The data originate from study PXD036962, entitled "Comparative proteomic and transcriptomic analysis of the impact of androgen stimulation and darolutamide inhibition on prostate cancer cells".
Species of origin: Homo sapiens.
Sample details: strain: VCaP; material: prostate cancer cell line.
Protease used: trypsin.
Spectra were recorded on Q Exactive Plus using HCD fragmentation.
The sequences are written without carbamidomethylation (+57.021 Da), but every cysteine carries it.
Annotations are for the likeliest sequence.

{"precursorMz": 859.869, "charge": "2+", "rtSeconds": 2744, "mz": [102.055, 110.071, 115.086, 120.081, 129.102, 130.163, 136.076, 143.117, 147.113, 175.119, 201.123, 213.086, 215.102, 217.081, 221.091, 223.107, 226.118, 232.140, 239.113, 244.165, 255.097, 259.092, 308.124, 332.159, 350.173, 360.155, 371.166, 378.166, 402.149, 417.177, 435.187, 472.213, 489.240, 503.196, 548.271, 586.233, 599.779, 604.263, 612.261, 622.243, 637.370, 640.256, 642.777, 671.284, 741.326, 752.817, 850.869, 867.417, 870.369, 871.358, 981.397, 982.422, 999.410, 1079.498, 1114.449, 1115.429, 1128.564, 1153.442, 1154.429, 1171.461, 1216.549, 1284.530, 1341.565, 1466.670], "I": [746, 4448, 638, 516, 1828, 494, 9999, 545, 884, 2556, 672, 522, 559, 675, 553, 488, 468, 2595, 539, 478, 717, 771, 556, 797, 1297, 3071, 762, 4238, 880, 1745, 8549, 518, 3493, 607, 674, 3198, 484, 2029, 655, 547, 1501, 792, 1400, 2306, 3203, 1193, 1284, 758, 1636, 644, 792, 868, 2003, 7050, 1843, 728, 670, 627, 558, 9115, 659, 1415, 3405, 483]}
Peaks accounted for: 175.119 y(1) +R, 232.140 y(2) +G, 489.240 y(4) +QE, 604.263 y(5) +D, 741.326 y(6) +H, 870.369 y(7) +E, 999.410 y(8) +E, 1171.461 y(10) +GD, 586.233 y(10)^2, 642.777 y(11)^2 +I, 1341.565 y(12) +G, 671.284 y(12)^2, 752.817 y(13)^2 +Y, 215.102 b(2) +[Formyl]-VS, 378.166 b(3) +Y, 435.187 b(4) +G, 548.271 b(5) +I, 472.213 y(4)-17, 981.397 y(8)-18, 1153.442 y(10)-18, 1154.429 y(10)-17, 360.155 b(3)-18, 417.177 b(4)-18, 350.173 a(3), 221.091 int(YG), 259.092 int(EE), 308.124 int(SYG), 102.055 Imm-E, 110.071 Imm-H, 136.076 Imm-Y
Top candidate: [Formyl]-VSYGIGDEEHDQEGR (probable, 90%)
Mods: formylation on the N-terminus
Intensity explained: 70%
Cleavages seen: 11 of 14
Source protein: DNA repair nuclease/redox regulator APEX1 (APEX1, P27695)
Taxon: Homo sapiens
Residues the ladder does not order: V1-S2, G6-D7, Q12-E13